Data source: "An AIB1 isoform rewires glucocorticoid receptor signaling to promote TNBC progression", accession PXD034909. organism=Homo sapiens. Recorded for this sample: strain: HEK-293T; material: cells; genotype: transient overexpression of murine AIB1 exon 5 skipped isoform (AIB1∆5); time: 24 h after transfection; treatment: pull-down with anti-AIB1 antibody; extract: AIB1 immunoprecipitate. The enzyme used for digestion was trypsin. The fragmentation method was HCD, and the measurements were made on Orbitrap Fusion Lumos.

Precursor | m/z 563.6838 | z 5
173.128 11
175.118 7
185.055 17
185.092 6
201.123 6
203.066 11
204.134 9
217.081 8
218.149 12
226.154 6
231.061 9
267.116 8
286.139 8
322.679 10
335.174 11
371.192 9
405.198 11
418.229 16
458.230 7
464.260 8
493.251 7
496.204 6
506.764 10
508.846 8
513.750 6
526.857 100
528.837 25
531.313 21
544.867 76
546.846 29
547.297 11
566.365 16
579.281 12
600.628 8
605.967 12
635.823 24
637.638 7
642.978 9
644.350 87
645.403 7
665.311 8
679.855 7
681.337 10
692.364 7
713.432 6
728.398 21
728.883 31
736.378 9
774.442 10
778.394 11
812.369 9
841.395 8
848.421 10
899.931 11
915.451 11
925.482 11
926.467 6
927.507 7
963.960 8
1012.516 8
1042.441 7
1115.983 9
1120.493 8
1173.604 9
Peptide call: DEVDRKPEYPKPDTQQMIPFQPR, probable
PTMs: none; Elemental formula: C124H192N34O39S; Intensity explained: 16%; Backbone bonds with an ion: 5 of 22; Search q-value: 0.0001; Protein match: Cleavage stimulation factor subunit 3 (CSTF3, Q12996); Protein positions: 573-595; Species: Homo sapiens; Neutral mass: 2813.383 Da; Order not fixed by the main ion series: D1-Q15, M17-I18, F20-P22
Assigned peaks: y5 at 644.350; y4 at 547.297; b15++ at 899.931; y5++ at 322.679; b16+++ at 642.978; b16++ at 963.960; a2 at 217.081; y1 at 175.118